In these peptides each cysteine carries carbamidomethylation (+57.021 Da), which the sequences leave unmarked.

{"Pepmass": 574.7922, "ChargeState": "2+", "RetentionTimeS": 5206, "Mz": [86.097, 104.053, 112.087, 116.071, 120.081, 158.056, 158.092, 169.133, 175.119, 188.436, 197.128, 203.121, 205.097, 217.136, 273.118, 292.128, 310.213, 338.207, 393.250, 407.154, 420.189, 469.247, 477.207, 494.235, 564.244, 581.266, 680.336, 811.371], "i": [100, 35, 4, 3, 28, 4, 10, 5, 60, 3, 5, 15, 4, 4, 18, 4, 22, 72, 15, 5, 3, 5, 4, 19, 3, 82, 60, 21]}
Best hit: (pyro)-QLLMVSGFDR
Estimated probability: 0.99
Molecular formula: C51H81N13O15S
Calculated mass: 1147.5696 Da
Explained intensity: 92%
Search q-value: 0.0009
Measured neutral mass: 1147.570 Da
Ion assignments: 86.10: imm L/I, 104.05: imm M, 112.09: imm R-NH3, 120.08: imm F, 158.09: y(1)-NH3, 175.12: y(1), 197.13: a(2), 205.10: int. GF, 273.12: y(2)-NH3, 292.13: int. SGF, 310.21: a(3), 338.21: b(3), 407.15: int. SGFD, 420.19: y(3)-NH3, 469.25: b(4), 477.21: y(4)-NH3, 494.24: y(4), 564.24: y(5)-NH3, 581.27: y(5), 680.34: y(6), 811.37: y(7)

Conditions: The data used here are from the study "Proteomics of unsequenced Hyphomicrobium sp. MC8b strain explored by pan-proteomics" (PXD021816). The sample derives from Hyphomicrobium sp. MC8b. Experimental condition: strain: MC8b; material: cells; medium: mineral minimal medium; time: exponential phase; genome: PRJEB40967. The protein sample was treated with trypsin for digestion. The mass spectrometer was Q Exactive HF.